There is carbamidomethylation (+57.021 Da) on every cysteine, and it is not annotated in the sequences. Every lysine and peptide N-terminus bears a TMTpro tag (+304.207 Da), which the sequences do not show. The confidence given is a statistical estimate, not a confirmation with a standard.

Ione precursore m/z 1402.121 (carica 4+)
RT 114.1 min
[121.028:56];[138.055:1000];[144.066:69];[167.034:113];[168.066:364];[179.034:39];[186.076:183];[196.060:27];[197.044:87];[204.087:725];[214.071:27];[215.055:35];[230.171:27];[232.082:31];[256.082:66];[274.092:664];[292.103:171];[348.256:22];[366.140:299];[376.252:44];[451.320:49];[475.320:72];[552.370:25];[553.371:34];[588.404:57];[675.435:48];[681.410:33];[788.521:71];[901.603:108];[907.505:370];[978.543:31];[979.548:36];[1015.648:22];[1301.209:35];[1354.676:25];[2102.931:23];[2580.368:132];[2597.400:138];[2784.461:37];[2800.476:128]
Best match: AVISLLNETMNEAPEETK, glycosylated (about 3008 Da of glycan, composition uncertain)
Estimated confidence: highly likely
Not ruled out: -
Neutral mass: 5604.455 Da
Annotated peaks:
138.055	oxonium HexNAc fragment
144.066	oxonium HexNAc fragment
168.066	oxonium HexNAc-2H2O
186.076	oxonium HexNAc-H2O
204.087	oxonium HexNAc
274.092	oxonium NeuAc-H2O
292.103	oxonium NeuAc
348.256	a1
366.140	oxonium HexHexNAc
376.252	b1
451.320	y1
475.320	b2
552.370	y2
588.404	b3
675.435	b4
681.410	y3
788.521	b5
901.603	b6
907.505	y5
978.543	y6
979.548	y6 isotope
1015.648	b7
2597.400	Y0
2800.476	Y1

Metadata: Biological source: Rattus norvegicus. The digesting enzyme was trypsin. Instrument of acquisition: Q Exactive HF.